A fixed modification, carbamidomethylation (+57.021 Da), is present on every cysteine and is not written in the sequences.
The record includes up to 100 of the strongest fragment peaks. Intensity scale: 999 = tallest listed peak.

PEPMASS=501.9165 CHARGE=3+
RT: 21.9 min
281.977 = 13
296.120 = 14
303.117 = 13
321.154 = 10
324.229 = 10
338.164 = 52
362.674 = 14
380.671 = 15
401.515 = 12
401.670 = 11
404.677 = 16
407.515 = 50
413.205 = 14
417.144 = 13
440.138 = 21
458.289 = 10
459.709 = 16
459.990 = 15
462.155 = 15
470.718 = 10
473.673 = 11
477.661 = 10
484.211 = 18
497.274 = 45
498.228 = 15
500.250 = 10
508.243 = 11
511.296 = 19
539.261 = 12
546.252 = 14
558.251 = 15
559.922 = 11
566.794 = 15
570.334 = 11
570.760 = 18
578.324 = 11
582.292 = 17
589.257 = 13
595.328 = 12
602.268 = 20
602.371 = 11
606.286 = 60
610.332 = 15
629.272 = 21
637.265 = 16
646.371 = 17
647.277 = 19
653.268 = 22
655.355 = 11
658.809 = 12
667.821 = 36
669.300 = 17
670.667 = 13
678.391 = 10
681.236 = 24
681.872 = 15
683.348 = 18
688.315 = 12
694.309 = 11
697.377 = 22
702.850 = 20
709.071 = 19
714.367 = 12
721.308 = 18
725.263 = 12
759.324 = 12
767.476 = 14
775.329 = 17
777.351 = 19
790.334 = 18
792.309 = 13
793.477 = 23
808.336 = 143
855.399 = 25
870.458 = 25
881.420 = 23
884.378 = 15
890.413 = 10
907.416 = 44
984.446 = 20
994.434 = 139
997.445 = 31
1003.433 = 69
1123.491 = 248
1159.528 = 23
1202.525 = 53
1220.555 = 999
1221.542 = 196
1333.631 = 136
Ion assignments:
ion	m/z
y2-NH3	321.154
y6++	404.677
PESV internal	413.205
y4-NH3	589.257
y10-NH3++	602.268
y4	606.286
y11-NH3++	658.809
b7-H2O	678.391
y5	721.308
y6-H2O	790.334
y7	907.416
y9	1123.491
y10-H2O	1202.525
y10	1220.555
y11	1333.631
Candidate peptides:
1. VALPESVSDHMYR (firm)
Molecular formula: C65H102N18O21S
Error: +5.9 ppm
Explained intensity: 49%
Bonds covered: 7 of 12
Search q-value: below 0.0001
Order not fixed by the main ion series: V1-A2, E5-S6, H10-R13

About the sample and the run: Source organism: Phytophthora nicotianae. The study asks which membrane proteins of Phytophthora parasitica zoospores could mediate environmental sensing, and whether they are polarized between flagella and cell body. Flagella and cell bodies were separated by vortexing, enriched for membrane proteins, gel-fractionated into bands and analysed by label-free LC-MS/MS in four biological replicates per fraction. Experimental condition: material: zoospore flagella membrane fraction; time: zoospore stage; medium: V8 liquid medium, then 2% water agar for 7 days, zoospores released in water; extract: membrane-enriched (Mem-PER), SDS-PAGE gel band in-gel tryptic digest. The enzyme used for digestion was trypsin. The instrument was timsTOF Pro.